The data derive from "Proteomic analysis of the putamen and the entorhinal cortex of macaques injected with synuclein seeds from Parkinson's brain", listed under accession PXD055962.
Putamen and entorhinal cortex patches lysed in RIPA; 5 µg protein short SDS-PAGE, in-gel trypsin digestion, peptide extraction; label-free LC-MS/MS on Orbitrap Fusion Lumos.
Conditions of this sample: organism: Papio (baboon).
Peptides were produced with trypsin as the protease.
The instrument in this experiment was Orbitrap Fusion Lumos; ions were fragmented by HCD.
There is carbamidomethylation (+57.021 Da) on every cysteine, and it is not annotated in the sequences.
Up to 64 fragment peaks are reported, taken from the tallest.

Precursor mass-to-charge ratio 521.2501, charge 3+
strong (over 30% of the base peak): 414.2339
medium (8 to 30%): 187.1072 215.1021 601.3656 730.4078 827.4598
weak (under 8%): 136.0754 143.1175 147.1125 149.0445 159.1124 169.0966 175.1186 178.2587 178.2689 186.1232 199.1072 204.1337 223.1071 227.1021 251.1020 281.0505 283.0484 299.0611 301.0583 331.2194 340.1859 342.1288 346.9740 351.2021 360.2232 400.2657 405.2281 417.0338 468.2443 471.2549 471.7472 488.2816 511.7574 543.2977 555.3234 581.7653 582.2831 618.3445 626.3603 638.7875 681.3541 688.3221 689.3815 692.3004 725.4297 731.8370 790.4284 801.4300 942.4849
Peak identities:
- 159.1124: a2
- 169.0966: b2-H2O
- 175.1186: y1
- 187.1072: b2
- 331.2194: y2
- 543.2977: y4
- 581.7653: y10(2+)
- 638.7875: y11(2+)
- 688.3221: y12(2+)
- 731.8370: y13(2+)
Peptide call: VSVNSLCSGDPDRR
Estimated probability: 0.90
Modified residues: only the fixed ones
Elemental formula: C61H104N22O24S
Theoretical neutral mass: 1560.7315 Da
Precursor mass error: -1.9 ppm
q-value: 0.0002
Order not fixed by the main ion series: S5-D10, P11-D12